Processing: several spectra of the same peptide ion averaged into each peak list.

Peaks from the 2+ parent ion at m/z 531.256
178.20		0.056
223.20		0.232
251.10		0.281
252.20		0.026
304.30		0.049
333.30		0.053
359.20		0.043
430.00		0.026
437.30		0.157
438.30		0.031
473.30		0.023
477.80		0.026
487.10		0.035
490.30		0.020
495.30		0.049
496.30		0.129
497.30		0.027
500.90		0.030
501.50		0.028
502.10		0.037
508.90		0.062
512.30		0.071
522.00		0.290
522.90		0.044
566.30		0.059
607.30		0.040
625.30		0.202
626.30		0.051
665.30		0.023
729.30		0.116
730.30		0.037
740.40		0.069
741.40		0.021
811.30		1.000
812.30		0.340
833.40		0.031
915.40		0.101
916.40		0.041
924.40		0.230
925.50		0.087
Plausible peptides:
  HIADEYWK (confidence 99%)
Theoretical neutral mass: 1060.4978 Da
Intensity explained: 84%
Protein: C-22 sterol desaturase ERG5 (erg5, O13820)
Protein positions: 214-221
Residues whose order the peaks leave open: none
Explained peaks: y2 = 333.30; y3 = 496.30; y4 = 625.30; y5 = 740.40; y6 = 811.30; y7 = 924.40; b2 = 251.10; b4 = 437.30; b5 = 566.30; b6 = 729.30; b7 = 915.40; y4-H2O = 607.30; a2 = 223.20; parent-H2O++ = 522.00; b4 isotope = 438.30; y3 isotope = 497.30; y4 isotope = 626.30; b6 isotope = 730.30; y5 isotope = 741.40; y6 isotope = 812.30; b7 isotope = 916.40; y7 isotope = 925.50

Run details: Derived from Schizosaccharomyces pombe. Fragmentation mode: CID. The fragment scans are low resolution (about ±0.5 m/z).